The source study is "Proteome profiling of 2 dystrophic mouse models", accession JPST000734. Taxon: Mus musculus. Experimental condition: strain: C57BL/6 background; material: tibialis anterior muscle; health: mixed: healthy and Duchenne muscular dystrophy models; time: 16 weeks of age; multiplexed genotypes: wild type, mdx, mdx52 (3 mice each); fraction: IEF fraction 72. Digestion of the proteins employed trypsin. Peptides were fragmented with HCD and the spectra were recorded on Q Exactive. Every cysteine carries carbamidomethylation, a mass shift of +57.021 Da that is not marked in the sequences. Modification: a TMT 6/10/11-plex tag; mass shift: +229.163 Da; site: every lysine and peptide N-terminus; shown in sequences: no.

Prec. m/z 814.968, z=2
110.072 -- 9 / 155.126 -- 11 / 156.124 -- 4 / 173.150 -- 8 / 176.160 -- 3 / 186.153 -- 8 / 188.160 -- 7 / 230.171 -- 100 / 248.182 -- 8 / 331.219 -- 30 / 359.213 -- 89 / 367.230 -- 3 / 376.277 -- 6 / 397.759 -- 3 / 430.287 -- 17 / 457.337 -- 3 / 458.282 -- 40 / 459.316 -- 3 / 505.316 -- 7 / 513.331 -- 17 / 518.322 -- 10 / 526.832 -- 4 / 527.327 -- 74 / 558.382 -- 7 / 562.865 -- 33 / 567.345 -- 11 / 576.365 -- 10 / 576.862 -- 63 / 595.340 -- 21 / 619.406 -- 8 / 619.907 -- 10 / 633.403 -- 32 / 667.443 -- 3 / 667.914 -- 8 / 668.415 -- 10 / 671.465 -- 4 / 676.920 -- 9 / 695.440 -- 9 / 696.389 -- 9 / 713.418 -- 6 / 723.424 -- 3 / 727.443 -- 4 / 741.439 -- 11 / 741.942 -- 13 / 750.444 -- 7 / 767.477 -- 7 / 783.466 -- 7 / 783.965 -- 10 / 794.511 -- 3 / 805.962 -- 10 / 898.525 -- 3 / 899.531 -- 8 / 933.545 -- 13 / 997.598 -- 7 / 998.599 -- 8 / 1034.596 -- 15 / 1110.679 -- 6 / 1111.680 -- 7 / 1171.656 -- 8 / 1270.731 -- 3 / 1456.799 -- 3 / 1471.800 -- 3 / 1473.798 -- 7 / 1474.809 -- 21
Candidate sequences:
- EVHTKVISEE - 0.99
PTMs: only the fixed ones; Formula: C66[13C]8H123N15[15N]2O23; Calculated mass: 1627.9187 Da; Bonds covered: 9 of 9; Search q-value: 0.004; Neutral mass: 1627.921 Da
Ion assignments:
110.072: H immonium
230.171: tag ion
331.219: a1
359.213: b1
430.287: a2
457.337: internal KV
458.282: b2
459.316: internal TK
518.322: b5-18(2+)
527.327: b5(2+)
558.382: internal TKV
567.345: a3
576.862: b6(2+)
595.340: b3
633.403: b7(2+)
667.914: b8-18(2+)
668.415: b8-18(2+) iso1
671.465: internal TKVI
676.920: b8(2+)
695.440: internal VHTK
696.389: b4
741.439: b9(2+)
741.942: b9(2+) iso1
805.962: prec-18(2+)
933.545: y6
1034.596: y7
1171.656: y8
1270.731: y9